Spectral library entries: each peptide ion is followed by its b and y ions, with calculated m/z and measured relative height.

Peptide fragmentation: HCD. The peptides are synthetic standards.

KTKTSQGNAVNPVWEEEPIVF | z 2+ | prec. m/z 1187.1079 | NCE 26
230.150 2 b2
265.155 13 y2
358.245 3 b3
459.293 2 b4
475.292 69 y4
546.325 1 b5
604.334 9 y5
663.362 2 b13^2
674.383 6 b6
731.405 1 b7
733.377 2 y6
756.402 7 b14^2
820.923 7 b15^2
845.448 5 b8
862.419 5 y7
885.444 14 b16^2
916.485 6 b9
949.966 65 b17^2
998.492 23 b18^2
1015.553 28 b10
1048.499 9 y8
1055.034 70 b19^2
1104.568 100 b20^2
1123.060 1 y20^2
1129.596 38 b11
1226.649 2 b12
1244.620 9 y10
1325.717 13 b13
1358.663 2 y11
1511.797 2 b14

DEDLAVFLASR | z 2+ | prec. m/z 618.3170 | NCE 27
175.119 4 y1
245.077 36 b2
262.151 11 y2
333.188 19 y3
360.104 100 b3
446.272 21 y4
473.188 21 b4
544.225 29 b5
593.341 84 y5
643.293 10 b6
692.409 84 y6
763.446 96 y7
790.362 3 b7
876.530 18 y8
903.446 1 b8
991.557 30 y9

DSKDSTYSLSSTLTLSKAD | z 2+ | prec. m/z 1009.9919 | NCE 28
205.082 3 y2
331.161 21 b3
333.177 65 y3
420.209 100 y4
446.188 59 b4
533.220 24 b5
533.293 31 y5
743.849 9 b14^2
747.425 21 y7
797.331 35 b7
843.907 5 b16^2
848.472 16 y8
884.363 19 b8
907.955 10 b17^2
908.962 46 y17^2
935.504 31 y9
943.473 92 b18^2
952.478 82 y18^2
997.447 28 b9
1022.536 70 y10
1084.479 13 b10
1135.620 30 y11
1171.511 6 b11
1222.652 73 y12
1272.559 6 b12
1385.716 50 y13
1486.764 33 y14
1573.796 27 y15
1599.775 15 b15
1686.807 13 b16
1688.823 17 y16

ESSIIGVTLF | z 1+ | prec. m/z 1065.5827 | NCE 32
166.086 4 y1
217.082 11 b2
279.170 25 y2
304.114 65 b3
380.218 13 y3
417.198 100 b4
530.282 40 b5
587.304 31 b6
649.392 9 y6
686.372 16 b7
787.420 7 b8